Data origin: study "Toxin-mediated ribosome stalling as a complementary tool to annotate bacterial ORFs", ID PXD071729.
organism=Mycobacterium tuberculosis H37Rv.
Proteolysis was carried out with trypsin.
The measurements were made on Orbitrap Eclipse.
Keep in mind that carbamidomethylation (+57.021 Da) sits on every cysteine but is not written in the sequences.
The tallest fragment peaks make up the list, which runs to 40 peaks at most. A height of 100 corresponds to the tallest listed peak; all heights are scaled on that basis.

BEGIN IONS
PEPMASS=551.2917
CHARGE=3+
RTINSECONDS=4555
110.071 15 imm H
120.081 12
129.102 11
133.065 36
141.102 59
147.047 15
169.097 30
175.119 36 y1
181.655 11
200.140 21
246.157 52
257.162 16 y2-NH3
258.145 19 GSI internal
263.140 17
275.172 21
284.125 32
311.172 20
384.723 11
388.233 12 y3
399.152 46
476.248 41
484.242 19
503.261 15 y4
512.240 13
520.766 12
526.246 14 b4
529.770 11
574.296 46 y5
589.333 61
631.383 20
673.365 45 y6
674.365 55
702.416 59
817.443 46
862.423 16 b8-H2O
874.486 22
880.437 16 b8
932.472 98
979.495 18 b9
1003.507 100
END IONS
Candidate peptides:
1) GW(diox)LHPGSIVVADNVR: probable
Modifications: dioxidation on W2; Mass error: +3.3 ppm; Explained intensity: 22%; Cleavages seen: 7 of 14; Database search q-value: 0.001; Protein match: Probable O-methyltransferase Rv1703c (Rv1703c, L0TAD5); Protein positions: 174-188; Precursor neutral mass: 1650.853 Da